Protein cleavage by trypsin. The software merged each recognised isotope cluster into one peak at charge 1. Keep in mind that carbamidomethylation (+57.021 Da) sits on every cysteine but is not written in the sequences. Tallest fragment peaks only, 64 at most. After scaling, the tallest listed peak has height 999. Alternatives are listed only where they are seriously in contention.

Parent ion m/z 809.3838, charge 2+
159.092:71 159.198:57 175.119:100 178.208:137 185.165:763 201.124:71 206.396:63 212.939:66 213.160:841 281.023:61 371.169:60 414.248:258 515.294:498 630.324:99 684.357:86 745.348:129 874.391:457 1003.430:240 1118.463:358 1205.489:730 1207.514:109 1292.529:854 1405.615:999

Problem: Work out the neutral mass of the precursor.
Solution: 1616.753 Da = 2 × (m/z − 1.00728).

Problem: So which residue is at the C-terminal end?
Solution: Arginine (R).

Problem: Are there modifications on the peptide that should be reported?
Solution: No, none to report.

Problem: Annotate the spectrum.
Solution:
y1 +R 175.119
y4 +PAA 414.248
y5 +T 515.294
y6 +D 630.324
y7 +D 745.348
y8 +E 874.391
y9 +E 1003.430
y10 +D 1118.463
y11 +S 1205.489
y12 +S 1292.529
y13 +I 1405.615
b2 +IV 213.160
a2 185.165
internal IS 201.124

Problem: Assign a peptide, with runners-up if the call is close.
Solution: IVISSDEEDDTPAAR, 0.99

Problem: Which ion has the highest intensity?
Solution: m/z 1405.615, ion y13, the last 13 residues (ISSDEEDDTPAAR), charge 1+.

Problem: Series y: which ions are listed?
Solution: y1, y4, y5, y6, y7, y8, y9, y10, y11, y12 and y13.

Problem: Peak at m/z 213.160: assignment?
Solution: m/z 213.160 represents b2, namely the first 2 residues (IV), charge 1+.

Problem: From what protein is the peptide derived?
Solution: Uncharacterized protein LOC118274921 isoform X1 (LOC118274921, A0A9R0EWR2, Spodoptera frugiperda), residues 642 to 656 (shared; other genes: 3).